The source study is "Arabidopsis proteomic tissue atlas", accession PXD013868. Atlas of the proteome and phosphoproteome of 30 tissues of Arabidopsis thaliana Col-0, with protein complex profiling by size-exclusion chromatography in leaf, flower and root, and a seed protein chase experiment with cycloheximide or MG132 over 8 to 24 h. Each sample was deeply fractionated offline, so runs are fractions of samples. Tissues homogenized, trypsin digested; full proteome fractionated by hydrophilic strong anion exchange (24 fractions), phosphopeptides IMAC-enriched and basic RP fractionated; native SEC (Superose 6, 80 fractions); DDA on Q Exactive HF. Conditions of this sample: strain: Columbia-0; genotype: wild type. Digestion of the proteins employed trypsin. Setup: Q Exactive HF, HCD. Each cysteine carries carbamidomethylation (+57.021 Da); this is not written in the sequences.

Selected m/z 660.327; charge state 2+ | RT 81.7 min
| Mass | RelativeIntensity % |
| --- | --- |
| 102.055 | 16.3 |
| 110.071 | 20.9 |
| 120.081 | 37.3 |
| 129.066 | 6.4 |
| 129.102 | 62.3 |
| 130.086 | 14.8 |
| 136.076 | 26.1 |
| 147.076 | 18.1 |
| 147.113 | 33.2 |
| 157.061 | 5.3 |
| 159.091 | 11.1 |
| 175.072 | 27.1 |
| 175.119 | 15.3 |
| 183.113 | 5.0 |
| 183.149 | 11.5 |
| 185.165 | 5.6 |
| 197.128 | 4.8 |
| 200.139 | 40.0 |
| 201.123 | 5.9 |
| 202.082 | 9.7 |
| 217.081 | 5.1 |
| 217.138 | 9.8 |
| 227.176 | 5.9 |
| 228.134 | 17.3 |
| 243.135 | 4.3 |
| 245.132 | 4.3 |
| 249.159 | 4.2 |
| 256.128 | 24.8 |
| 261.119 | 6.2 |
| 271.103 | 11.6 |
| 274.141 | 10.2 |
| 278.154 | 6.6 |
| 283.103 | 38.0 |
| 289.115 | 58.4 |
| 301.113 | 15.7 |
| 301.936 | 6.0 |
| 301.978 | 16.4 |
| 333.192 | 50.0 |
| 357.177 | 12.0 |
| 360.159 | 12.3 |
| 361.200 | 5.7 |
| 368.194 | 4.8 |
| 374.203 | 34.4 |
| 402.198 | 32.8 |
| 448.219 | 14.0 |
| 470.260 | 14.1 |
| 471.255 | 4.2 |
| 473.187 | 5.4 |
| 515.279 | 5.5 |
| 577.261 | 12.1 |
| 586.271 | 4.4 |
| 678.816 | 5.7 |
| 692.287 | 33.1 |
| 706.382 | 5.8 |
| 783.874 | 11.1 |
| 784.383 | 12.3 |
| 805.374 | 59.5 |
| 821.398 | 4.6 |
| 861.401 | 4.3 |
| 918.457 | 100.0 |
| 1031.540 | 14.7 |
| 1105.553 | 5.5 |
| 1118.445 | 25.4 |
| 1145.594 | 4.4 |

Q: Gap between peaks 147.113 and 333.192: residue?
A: Spacing 186.079 -> tryptophan (W), residue mass 186.079.

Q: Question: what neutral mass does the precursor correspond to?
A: Applying (m/z − 1.00728) × 2 yields 1318.639 Da.

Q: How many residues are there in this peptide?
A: A total of 11 residues.

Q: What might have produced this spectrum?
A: SSNILLDEDWK, near certain

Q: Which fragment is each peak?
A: 102.055 [imm. E]; 129.102 [y1-H2O+]; 130.086 [y1-NH3+]; 147.076 [a2+]; 147.113 [y1+]; 157.061 [b2-H2O+]; 159.091 [imm. W]; 175.072 [b2+]; 200.139 [int(NI-CO)]; 202.082 [int(SN)]; 227.176 [int(IL)]; 228.134 [int(NI)]; 261.119 [a3+]; 271.103 [b3-H2O+]; 289.115 [b3+]; 333.192 [y2+]; 374.203 [a4+]; 402.198 [b4+]; 448.219 [y3+]; 473.187 [int(LDED)]; 515.279 [b5+]; 577.261 [y4+]; 692.287 [y5+]; 805.374 [y6+]; 918.457 [y7+]; 1031.540 [y8+]